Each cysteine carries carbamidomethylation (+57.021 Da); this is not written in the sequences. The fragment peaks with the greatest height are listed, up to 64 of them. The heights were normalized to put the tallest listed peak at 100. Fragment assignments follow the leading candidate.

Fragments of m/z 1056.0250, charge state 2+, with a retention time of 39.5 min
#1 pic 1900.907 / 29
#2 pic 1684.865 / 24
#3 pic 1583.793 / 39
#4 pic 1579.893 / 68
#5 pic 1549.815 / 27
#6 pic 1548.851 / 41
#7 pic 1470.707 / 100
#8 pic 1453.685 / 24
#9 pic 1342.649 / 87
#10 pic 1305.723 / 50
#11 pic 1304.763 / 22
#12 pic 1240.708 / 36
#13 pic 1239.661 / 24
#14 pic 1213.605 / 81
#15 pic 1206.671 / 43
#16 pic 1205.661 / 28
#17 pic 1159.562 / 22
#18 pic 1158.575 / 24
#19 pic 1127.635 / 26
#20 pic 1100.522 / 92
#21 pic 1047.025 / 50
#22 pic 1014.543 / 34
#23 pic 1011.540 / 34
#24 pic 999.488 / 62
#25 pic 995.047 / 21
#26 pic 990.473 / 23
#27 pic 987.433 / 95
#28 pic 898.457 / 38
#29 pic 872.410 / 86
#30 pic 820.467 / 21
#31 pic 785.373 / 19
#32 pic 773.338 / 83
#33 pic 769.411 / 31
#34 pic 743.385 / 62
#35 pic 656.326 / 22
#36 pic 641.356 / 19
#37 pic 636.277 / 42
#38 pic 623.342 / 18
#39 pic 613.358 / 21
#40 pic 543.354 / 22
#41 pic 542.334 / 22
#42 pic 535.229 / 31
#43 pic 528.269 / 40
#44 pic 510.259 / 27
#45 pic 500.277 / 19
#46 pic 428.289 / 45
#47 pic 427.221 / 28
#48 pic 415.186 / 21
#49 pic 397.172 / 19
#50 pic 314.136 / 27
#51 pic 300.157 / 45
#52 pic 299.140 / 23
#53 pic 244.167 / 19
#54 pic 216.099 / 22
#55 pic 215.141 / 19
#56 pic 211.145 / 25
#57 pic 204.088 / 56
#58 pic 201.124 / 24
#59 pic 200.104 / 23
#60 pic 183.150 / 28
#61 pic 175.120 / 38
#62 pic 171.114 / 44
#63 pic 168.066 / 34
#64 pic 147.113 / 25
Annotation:
- 175.120: y1
- 183.150: a2
- 211.145: b2
- 215.141: int(TL)
- 314.136: int(PTD)
- 415.186: int(PTDT)
- 427.221: b4
- 500.277: a5
- 510.259: b5-H2O
- 528.269: b5
- 535.229: y4
- 613.358: a6
- 623.342: b6-H2O
- 636.277: y5
- 641.356: b6
- 656.326: int(PTDTLQ)
- 769.411: b7
- 773.338: y6
- 872.410: y7
- 898.457: b8
- 987.433: y8
- 999.488: y17^2
- 1011.540: b9
- 1047.025: precursor-H2O^2
- 1100.522: y9
- 1213.605: y10
- 1239.661: b11
- 1342.649: y11
- 1453.685: y12-NH3
- 1470.707: y12
- 1583.793: y13
- 1900.907: y16
Ranked matches: {"LPTDTLQELLDVHTACER": "good"}
PTMs: only the fixed ones
Molecular formula: C89H147N25O32S
Mass error: -0.5 ppm
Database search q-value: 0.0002
Observed mass: 2110.035 Da
Residues whose order the peaks leave open: T3-D4, A15-E17

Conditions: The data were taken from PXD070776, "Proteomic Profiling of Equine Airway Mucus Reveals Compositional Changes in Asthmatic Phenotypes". Derived from Equus caballus. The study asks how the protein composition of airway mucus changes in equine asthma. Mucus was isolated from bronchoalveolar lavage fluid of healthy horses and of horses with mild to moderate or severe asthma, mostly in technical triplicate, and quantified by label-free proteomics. Recorded for this sample: material: airway mucus from bronchoalveolar lavage fluid; extract: Alcian Blue precipitated mucus pellet, FASP tryptic digest. Protease used: trypsin. Spectra were recorded on Q Exactive HF using HCD fragmentation.